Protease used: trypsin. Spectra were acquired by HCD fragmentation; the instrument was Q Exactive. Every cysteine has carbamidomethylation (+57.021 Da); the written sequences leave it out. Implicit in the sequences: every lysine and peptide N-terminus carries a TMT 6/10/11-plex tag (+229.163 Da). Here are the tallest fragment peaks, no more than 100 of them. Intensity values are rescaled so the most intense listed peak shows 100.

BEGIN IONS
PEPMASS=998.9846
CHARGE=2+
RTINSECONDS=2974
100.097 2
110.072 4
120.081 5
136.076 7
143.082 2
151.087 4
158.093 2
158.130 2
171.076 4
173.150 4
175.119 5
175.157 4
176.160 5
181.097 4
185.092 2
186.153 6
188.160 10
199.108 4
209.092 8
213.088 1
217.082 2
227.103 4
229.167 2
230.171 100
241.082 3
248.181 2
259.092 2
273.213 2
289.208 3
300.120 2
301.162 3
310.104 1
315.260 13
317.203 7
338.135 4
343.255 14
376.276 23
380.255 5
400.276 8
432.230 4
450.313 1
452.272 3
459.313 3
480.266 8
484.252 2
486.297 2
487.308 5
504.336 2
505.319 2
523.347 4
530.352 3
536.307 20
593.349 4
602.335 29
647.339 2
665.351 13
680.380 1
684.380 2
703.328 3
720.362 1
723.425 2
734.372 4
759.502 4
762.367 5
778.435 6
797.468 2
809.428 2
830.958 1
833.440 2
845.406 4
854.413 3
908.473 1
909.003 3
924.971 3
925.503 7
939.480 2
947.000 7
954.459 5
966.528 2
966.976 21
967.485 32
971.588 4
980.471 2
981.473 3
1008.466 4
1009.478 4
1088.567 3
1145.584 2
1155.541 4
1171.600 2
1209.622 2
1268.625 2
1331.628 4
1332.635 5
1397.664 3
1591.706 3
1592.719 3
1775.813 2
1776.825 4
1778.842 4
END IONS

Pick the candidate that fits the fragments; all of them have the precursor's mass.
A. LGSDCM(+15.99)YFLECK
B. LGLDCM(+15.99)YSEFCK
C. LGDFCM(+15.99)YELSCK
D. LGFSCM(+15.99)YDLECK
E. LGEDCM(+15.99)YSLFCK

A: LGSDCM(+15.99)YFLECK. Matched b and y ions per candidate: 11 for A, 4 for B, 4 for C, 7 for D and 4 for E.

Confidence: confident
Identified fragments: {"120.081": "Imm-F", "136.076": "Imm-Y", "230.171": "whole tag", "315.260": "a(1)", "343.255": "b(1)", "376.276": "y(1)", "400.276": "b(2)", "459.313": "a(3)", "487.308": "b(3)", "536.307": "y(2)", "602.335": "b(4)", "647.339": "y(3)-H2O", "665.351": "y(3)", "734.372": "a(5)", "762.367": "b(5)", "778.435": "y(4)", "845.406": "b(6)-CH4SO", "908.473": "y(5)-NH3", "925.503": "y(5)", "1008.466": "b(7)-CH4SO", "1088.567": "y(6)", "1155.541": "b(8)-CH4SO", "1171.600": "y(7)-CH4SO", "1268.625": "b(9)-CH4SO", "1331.628": "y(8)-CH4SO", "1332.635": "y(8)-CH4SO 13C", "1397.664": "b(10)-CH4SO"}